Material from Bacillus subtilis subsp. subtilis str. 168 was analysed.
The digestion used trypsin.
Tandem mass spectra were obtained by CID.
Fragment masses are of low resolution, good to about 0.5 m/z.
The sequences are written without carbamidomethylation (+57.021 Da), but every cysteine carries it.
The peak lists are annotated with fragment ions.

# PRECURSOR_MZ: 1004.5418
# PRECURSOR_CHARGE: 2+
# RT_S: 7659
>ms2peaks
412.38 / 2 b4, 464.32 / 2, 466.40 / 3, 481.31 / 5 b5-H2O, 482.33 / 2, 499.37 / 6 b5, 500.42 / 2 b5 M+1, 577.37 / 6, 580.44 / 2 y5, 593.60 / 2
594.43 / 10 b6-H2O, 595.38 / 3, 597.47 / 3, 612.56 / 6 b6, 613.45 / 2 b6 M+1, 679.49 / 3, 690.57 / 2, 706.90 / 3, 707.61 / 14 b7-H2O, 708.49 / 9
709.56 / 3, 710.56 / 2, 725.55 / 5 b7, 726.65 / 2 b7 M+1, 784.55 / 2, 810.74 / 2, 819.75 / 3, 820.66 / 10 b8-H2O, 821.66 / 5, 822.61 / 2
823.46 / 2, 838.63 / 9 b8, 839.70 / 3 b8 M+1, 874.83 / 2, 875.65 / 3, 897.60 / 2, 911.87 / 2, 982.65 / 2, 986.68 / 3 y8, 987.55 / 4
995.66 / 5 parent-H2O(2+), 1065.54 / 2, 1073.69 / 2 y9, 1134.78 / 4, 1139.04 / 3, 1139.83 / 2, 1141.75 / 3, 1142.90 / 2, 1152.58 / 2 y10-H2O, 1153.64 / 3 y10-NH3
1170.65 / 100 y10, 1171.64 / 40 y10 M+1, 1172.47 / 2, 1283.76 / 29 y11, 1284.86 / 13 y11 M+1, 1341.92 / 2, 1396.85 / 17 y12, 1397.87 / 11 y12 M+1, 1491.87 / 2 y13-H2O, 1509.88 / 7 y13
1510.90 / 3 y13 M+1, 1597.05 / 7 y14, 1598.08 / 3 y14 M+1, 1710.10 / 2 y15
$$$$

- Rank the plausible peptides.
  QGLISIIIPSYNEGYNVK [99%]

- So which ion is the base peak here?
  At m/z 1170.65: y10, corresponding to the last 10 residues (PSYNEGYNVK), charge 1+.

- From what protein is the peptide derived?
  Putative glycosyltransferase CsbB (csbB, Q45539), residues 3 to 20.

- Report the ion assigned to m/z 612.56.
  What appears at m/z 612.56 is b6, namely the first 6 residues (QGLISI), charge 1+.